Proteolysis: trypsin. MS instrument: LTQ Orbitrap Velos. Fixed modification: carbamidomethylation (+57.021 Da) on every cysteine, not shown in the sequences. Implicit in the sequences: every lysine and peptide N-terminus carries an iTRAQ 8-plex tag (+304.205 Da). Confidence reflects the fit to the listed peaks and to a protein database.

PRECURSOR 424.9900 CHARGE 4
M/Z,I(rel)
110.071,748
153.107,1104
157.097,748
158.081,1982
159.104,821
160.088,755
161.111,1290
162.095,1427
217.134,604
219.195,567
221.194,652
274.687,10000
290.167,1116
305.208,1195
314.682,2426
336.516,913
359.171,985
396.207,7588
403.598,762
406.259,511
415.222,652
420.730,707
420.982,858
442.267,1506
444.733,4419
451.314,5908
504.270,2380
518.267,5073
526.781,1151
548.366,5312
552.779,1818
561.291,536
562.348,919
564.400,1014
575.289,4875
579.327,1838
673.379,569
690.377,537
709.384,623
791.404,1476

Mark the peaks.
451.314 y1, 548.366 y2, 274.687 y2++, 442.267 b1, 579.327 b2, 290.167 b2++, 791.404 b4, 396.207 b4++, 444.733 b5++, 518.267 b6++, 575.289 b7++, 420.730 precursor-NH3++++, 359.171 internal PFN, 110.071 Imm-H, 305.208 whole tag, 420.982 precursor-NH3++++ iso1

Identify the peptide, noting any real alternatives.
HHPDPFNPK (prob. 99%)

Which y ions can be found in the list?
y1 and y2.